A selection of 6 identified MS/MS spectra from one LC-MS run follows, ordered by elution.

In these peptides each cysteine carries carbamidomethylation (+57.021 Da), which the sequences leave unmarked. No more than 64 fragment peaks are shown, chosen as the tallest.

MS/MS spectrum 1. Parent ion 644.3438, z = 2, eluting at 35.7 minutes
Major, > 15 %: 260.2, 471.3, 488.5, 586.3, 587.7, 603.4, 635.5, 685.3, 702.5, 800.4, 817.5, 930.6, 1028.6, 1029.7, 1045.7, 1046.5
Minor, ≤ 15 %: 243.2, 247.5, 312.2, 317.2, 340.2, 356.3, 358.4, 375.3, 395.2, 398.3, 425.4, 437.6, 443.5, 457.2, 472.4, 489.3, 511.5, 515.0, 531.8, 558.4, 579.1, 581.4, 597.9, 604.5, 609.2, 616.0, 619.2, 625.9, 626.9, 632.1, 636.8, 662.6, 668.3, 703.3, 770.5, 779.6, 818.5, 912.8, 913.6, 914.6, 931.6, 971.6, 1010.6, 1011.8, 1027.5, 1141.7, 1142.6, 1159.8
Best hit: GGKDIDVDIDIK
Certainty: confident
Other contenders: -
Formula: C55H94N14O21
Precursor mass error: +1.0 ppm
Bond coverage: 11 of 11
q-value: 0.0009
Residues the ladder does not order: none
Fragment annotation:
260.2 → y2
375.3 → y3
488.5 → y4
603.4 → y5
702.5 → y6
817.5 → y7
930.6 → y8
1045.7 → y9
587.7 → y10 2+
616.0 → y11 2+
471.3 → b5
586.3 → b6
685.3 → b7
800.4 → b8
1028.6 → b10
1141.7 → b11
340.2 → b4-H2O
1010.6 → b10-H2O
558.4 → a6
358.4 → b4 or y3-NH3
913.6 → b9 or y8-NH3
635.5 → parent-H2O 2+
472.4 → b5 isotope
489.3 → y4 isotope
604.5 → y5 isotope
703.3 → y6 isotope
818.5 → y7 isotope
931.6 → y8 isotope
1029.7 → b10 isotope
1046.5 → y9 isotope

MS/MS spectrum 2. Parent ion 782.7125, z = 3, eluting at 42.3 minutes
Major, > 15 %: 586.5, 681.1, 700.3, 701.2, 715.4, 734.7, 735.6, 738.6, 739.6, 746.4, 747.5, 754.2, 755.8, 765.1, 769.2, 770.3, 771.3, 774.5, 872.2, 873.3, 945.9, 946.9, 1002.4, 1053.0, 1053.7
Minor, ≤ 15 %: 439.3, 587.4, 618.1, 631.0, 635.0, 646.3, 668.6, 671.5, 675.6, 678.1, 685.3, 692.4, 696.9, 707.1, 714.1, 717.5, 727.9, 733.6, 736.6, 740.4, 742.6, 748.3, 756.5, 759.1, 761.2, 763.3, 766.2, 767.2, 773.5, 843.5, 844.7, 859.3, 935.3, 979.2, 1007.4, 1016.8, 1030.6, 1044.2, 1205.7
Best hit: EITLFGESAGGNAAM[Oxidation]LHTM[Oxidation]VHK
Certainty: probable
Other contenders: -
Formula: C100H160N28O33S2
Precursor mass error: +0.5 ppm
Bond coverage: 7 of 21
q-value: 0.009
Residues the ladder does not order: E1-L4, E7-S8, G11-M15, L16-K22
Fragment annotation:
671.5 → y12 2+
700.3 → y13 2+
735.6 → y14 2+
843.5 → y16 2+
872.2 → y17 2+
945.9 → y18 2+
733.6 → b15 2+
439.3 → b4-H2O or b8 2+

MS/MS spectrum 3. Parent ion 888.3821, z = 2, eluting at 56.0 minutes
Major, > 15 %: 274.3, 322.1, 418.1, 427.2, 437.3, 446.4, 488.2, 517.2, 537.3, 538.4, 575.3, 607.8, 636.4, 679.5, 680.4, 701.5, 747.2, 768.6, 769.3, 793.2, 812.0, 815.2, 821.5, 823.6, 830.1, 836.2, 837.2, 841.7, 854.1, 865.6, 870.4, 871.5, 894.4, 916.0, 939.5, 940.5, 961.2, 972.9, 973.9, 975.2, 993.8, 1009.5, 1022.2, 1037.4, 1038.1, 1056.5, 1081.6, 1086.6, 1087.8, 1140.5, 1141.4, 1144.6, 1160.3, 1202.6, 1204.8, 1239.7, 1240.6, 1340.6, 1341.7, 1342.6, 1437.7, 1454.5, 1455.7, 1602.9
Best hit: [Acetyl]-SSEAASDFGDMVTNFR
Certainty: confident
Other contenders: -
Formula: C74H110N20O29S
Precursor mass error: +1.6 ppm
Bond coverage: 10 of 15
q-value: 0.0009
Residues the ladder does not order: S1-A5, F15-R16
Fragment annotation:
322.1 → y2
537.3 → y4
636.4 → y5
939.5 → y8
1086.6 → y9
488.2 → b5
575.3 → b6
894.4 → b9
1009.5 → b10
1140.5 → b11
1340.6 → b13
1454.5 → b14
940.5 → y8 isotope
1141.4 → b11 isotope

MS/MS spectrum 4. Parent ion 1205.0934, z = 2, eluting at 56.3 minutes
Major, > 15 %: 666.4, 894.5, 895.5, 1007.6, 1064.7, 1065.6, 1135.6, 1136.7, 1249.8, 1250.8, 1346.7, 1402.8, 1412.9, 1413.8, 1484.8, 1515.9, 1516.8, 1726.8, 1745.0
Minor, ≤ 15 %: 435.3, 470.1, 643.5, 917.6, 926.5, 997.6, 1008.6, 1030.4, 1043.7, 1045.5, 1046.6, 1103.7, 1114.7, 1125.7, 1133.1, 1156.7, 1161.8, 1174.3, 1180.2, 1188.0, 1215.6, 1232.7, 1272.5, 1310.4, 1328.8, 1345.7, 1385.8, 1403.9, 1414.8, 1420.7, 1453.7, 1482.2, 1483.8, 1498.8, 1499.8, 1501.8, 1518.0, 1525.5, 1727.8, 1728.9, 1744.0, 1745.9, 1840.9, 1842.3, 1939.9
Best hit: LEVEVLNEAYNAGLPMPVQHAD
Certainty: confident
Other contenders: -
Formula: C106H165N27O35S
Precursor mass error: +1.7 ppm
Bond coverage: 10 of 21
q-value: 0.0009
Residues the ladder does not order: L1-L6, N7-E8, P15-M16, V18-D22
Fragment annotation:
666.4 → y6
894.5 → y8
1007.6 → y9
1064.7 → y10
1135.6 → y11
1249.8 → y12
1412.9 → y13
1483.8 → y14
1726.8 → y16
926.5 → b8
997.6 → b9
1345.7 → b12
1402.8 → b13
1515.9 → b14
1744.0 → b16
1840.9 → b17
1046.6 → y10-H2O
1232.7 → y12-NH3
1328.8 → b12-NH3
1385.8 → b13-NH3
1498.8 → b14-NH3
895.5 → y8 isotope
1008.6 → y9 isotope
1065.6 → y10 isotope
1250.8 → y12 isotope
1403.9 → b13 isotope
1413.8 → y13 isotope
1499.8 → b14-NH3 isotope
1516.8 → b14 isotope
1727.8 → y16 isotope

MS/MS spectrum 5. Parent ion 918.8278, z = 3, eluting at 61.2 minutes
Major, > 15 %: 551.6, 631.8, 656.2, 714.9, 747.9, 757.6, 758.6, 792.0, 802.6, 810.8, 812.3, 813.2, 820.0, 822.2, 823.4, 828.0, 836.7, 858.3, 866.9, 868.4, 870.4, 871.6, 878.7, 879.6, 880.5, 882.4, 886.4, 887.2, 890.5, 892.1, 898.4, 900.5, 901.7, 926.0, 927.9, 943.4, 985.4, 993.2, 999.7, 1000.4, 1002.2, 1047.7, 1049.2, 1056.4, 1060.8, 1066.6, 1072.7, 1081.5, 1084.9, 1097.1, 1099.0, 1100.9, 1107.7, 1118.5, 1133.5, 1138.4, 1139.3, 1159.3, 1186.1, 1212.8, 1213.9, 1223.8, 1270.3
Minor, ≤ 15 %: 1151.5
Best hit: INLATGQATDVPFTINVELPVADTVR
Certainty: probable
Other contenders: -
Formula: C122H200N32O40
Precursor mass error: +0.6 ppm
Bond coverage: 4 of 25
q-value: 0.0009
Residues the ladder does not order: I1-I15, N16-V17, E18-L19, P20-A22, D23-R26
Fragment annotation:
757.6 → y7
1212.8 → y11
878.7 → b17 2+
1133.5 → b22 2+
1066.6 → b11-H2O
656.2 → b13-H2O 2+
870.4 → y8 or b9
943.4 → y17 2+ or b18 2+
999.7 → y9 or b19 2+
758.6 → y7 isotope

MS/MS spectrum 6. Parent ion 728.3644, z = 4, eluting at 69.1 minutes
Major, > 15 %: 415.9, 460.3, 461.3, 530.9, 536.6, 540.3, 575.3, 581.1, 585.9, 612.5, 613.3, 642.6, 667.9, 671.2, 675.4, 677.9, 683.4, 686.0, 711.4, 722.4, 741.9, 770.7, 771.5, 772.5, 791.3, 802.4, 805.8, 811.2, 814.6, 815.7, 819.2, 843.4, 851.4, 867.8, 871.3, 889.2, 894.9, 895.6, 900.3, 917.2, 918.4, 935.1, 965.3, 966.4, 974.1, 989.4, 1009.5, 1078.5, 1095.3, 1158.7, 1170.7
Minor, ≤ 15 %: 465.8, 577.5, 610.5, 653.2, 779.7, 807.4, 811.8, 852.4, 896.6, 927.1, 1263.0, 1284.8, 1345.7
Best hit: LVPLDATNAFQLSWEFLNEFDDVAR
Certainty: confident
Other contenders: -
Formula: C134H196N32O41
Precursor mass error: +1.7 ppm
Bond coverage: 12 of 24
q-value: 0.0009
Residues the ladder does not order: L1-A9, W14-E15, D22-R25
Fragment annotation:
460.3 → y4
575.3 → y5
722.4 → y6
851.4 → y7
965.3 → y8
1078.5 → y9
613.3 → y10 2+
770.7 → y12 2+
814.6 → y13 2+
871.3 → y14 2+
935.1 → y15 2+
895.6 → b9
1170.7 → b11
642.6 → b12 2+
686.0 → b13 2+
843.4 → b15 2+
917.2 → b16 2+
1095.3 → b19 2+
807.4 → b8-NH3
461.3 → y4 isotope
852.4 → y7 isotope
896.6 → b9 isotope
966.4 → y8 isotope

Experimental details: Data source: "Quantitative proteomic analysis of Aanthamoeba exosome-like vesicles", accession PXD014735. The biological source of the sample is Acanthamoeba castellanii. Sample details: strain: ATCC 30010; material: extracellular vesicles from culture supernatant; medium: PYG medium (proteose peptone yeast extract glucose); extract: exosome-like vesicle protein, trypsin digest, desalted. The proteins underwent trypsin digestion. MS instrument: LTQ Orbitrap | fragmentation: CID. The fragment scans are low resolution (about ±0.5 m/z).